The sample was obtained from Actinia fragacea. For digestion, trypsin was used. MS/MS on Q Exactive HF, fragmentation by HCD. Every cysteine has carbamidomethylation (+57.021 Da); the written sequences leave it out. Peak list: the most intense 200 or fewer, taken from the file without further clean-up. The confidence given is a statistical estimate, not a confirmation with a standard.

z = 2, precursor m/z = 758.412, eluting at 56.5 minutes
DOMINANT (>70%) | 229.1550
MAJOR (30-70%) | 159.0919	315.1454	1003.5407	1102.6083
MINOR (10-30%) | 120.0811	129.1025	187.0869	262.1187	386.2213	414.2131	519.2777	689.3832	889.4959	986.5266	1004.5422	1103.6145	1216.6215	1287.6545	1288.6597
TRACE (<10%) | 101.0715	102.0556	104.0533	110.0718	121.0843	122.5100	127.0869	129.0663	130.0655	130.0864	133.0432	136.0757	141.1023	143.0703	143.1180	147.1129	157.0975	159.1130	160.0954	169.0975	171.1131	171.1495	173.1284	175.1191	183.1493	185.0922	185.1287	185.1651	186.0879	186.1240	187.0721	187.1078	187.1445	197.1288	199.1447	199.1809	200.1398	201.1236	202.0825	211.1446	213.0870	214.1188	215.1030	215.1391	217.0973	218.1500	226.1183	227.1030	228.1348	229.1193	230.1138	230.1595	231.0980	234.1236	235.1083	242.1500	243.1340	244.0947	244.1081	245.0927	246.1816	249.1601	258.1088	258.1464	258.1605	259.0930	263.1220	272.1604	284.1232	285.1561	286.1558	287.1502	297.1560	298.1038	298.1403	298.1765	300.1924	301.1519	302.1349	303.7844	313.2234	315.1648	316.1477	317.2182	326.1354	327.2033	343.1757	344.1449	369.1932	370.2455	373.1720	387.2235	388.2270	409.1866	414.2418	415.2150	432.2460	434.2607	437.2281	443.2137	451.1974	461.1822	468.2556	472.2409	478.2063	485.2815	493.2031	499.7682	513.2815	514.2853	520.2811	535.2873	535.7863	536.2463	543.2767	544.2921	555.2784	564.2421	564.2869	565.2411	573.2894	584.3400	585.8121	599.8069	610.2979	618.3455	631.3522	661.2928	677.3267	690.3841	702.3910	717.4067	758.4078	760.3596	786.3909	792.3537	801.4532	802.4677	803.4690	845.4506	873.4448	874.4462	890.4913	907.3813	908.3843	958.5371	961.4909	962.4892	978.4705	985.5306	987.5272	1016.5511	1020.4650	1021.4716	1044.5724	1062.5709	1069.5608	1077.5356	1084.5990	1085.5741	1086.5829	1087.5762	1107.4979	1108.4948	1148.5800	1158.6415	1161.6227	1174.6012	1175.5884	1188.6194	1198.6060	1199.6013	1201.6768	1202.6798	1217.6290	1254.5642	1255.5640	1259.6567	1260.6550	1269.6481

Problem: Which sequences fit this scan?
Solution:
  AGWVVNSIAVSDVAK, 99%

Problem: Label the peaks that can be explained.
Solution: y1 147.1129; y2 218.1500; y3 317.2182; y4 432.2460; y5 519.2777; y6 618.3455; y7 689.3832; y8 802.4677; y9 889.4959; y10 1003.5407; y11 1102.6083; y12 1201.6768; b2 129.0663; b3 315.1454; b4 414.2131; b5 513.2815; y1-H2O 129.1025; y1-NH3 130.0864; y2-H2O 200.1398; y2-NH3 201.1236; y3-NH3 300.1924; y10-H2O 985.5306; y11-NH3 1085.5741; b6-NH3 610.2979; a2 101.0715; a3 287.1502; a4 386.2213; parent²⁺ 758.4078; internal AV-CO 143.1180; internal VS-CO 159.1130; internal VS-H2O 169.0975; internal AV 171.1131; internal VV-CO 171.1495; internal IA 185.1287; internal VN-CO 186.1240; internal VS 187.1078; internal VV 199.1447; internal NS 202.0825; internal VN 214.1188; internal DV 215.1030; internal GW 244.1081; internal AVS 258.1464; internal WV-CO 258.1605; internal SIA 272.1604; internal VSD-H2O 284.1232; internal WV 286.1558; internal NSI-H2O 297.1560; internal VNS 301.1519; internal VSD 302.1349; internal NSI 315.1648; internal GWV 343.1757; internal AVSD 373.1720; imm W 159.0919; imm W+i 160.0954; b3+i 316.1477; a4+i 387.2235; a4+2i 388.2270; b4+i 415.2150; b5+i 514.2853; y5+i 520.2811; y7+i 690.3841; y8+i 803.4690; y9+i 890.4913; y10+i 1004.5422; y11-NH3+i 1086.5829; y11+i 1103.6145; y12+i 1202.6798

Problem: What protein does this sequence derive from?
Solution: Protein HTATIP2 (LOC116294706, A0A6P8HP99, Actinia tenebrosa), residues 196 to 210.